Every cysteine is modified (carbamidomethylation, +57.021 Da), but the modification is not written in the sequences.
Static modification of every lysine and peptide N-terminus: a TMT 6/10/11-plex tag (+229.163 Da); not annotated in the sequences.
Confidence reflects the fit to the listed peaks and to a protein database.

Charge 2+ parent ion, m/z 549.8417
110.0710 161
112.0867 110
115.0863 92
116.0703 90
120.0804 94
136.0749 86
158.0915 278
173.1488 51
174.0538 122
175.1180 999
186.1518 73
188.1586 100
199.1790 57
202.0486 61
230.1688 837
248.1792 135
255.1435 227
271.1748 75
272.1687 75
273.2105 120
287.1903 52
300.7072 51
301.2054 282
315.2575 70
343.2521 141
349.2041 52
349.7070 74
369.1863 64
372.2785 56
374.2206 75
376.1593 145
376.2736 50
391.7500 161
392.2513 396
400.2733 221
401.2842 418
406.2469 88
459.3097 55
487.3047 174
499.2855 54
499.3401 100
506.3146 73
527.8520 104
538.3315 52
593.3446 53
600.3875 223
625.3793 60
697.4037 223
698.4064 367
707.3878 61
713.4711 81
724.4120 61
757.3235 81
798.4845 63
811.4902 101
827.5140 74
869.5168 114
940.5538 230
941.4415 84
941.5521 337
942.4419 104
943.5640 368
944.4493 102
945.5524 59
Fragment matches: 175.1180 (y1), 272.1687 (y2), 287.1903 (b1), 374.2206 (b2), 487.3047 (b3), 600.3875 (b4), 713.4711 (b5), 827.5140 (b6), 158.0915 (y1-NH3), 255.1435 (y2-NH3), 369.1863 (y3-NH3), 459.3097 (a3), 112.0867 (immonium R-NH3), 230.1688 (cleaved tag)
Ranking:
- GSILINPR | 99%
Modified residues: only the fixed ones
Elemental formula: C46[13C]4H88N13[15N]O13
Bonds covered: 7 of 7
Measured neutral mass: 1097.669 Da
Order not fixed by the main ion series: none

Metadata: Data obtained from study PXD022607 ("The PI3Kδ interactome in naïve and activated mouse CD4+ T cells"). The sample under study is from Mus musculus. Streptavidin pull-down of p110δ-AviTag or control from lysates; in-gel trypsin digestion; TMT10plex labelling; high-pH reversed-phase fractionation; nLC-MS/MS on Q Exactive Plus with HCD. Experimental condition: material: CD4+ T cell blasts; extract: streptavidin affinity purification; mixed: p110δ-AviTag vs control pull-down, unstimulated vs TCR-stimulated. enzyme=trypsin. Peptides were fragmented with HCD and the spectra were recorded on Q Exactive Plus.